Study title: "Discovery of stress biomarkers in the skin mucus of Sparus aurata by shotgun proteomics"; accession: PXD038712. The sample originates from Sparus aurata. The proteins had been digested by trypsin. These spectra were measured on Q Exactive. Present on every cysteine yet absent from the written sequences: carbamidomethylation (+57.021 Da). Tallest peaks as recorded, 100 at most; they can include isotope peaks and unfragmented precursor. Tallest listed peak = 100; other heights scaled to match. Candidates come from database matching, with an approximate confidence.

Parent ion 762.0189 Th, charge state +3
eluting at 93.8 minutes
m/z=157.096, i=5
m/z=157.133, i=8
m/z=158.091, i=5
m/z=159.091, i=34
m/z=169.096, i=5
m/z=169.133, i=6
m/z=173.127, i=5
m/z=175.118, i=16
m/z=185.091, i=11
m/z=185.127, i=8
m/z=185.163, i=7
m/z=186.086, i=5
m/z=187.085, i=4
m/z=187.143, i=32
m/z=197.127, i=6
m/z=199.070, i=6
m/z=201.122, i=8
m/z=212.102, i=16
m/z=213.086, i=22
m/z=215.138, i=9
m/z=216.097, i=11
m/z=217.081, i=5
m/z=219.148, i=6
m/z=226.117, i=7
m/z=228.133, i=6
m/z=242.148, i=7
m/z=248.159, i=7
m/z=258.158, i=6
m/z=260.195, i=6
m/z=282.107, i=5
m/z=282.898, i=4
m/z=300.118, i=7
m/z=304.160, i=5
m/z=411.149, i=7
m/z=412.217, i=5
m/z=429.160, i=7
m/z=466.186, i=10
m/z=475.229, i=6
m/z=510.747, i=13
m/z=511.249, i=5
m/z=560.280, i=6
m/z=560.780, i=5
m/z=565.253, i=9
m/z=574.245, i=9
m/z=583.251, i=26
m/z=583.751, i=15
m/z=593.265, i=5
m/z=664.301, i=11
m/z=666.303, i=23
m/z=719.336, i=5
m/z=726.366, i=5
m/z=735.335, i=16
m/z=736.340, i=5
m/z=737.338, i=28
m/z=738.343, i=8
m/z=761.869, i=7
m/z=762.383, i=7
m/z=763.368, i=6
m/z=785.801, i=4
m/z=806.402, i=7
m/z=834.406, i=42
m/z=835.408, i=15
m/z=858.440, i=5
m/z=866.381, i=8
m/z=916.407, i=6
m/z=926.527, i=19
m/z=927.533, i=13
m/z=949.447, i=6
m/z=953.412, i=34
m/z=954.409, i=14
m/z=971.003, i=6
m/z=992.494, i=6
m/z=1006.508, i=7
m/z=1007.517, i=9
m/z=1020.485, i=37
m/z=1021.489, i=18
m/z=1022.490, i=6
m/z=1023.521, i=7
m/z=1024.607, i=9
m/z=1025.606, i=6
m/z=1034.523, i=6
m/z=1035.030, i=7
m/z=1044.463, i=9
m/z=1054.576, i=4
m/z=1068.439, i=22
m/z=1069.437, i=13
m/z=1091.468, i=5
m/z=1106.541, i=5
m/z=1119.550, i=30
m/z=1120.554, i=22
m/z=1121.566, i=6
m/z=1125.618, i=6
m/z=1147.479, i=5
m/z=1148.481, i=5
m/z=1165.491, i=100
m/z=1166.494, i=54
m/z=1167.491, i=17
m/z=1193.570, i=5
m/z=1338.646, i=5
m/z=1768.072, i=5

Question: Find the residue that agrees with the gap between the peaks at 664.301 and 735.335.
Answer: Gap 71.034: alanine (A), residue mass 71.037.

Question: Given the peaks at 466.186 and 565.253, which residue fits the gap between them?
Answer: The gap comes to 99.067. The residue that fits is valine (V), residue mass 99.068.

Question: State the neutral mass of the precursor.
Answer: 2283.035 Da. Working: subtract the proton mass 1.00728 from the m/z, then multiply by 3.

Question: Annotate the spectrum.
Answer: {"1165.491": "y(10)", "1166.494": "y(10) M+1", "834.406": "b(9)", "1020.485": "b(10)", "953.412": "y(8)", "159.091": "immonium W", "1119.550": "b(11)", "737.338": "y(6)", "583.251": "y(10)(2+)", "666.303": "y(5)", "1068.439": "y(9)", "1120.554": "b(11) M+1", "213.086": "internal PD", "1021.489": "b(10) M+1", "1167.491": "y(10) M+2", "735.335": "b(8)", "175.118": "y(1)", "835.408": "b(9) M+1", "583.751": "y(10)(2+) M+1", "954.409": "y(8) M+1", "510.747": "b(10)(2+)", "1069.437": "y(9) M+1", "185.091": "internal PD-CO", "664.301": "b(7)", "466.186": "y(3)", "565.253": "y(4)", "574.245": "y(10)-H2O(2+)", "738.343": "y(20)(3+)", "866.381": "y(7)", "201.122": "internal TV", "429.160": "internal PDSE", "300.118": "internal PDS", "242.148": "a(3)", "1022.490": "b(10) M+2", "199.070": "internal SE-H2O", "197.127": "internal VP", "169.133": "internal VP-CO", "992.494": "a(10)", "560.280": "b(11)(2+)", "1121.566": "b(11) M+2", "511.249": "b(10)(2+) M+1", "173.127": "internal TV-CO", "158.091": "y(1)-NH3", "282.107": "internal PDS-H2O", "1147.479": "y(10)-H2O", "169.096": "b(2)", "217.081": "internal SE", "593.265": "b(6)", "560.780": "b(11)(2+) M+1", "1148.481": "y(10)-H2O M+1", "736.340": "b(8) M+1"}

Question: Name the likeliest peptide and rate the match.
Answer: APTGEHAAVWVPDSEATVCMR - 99%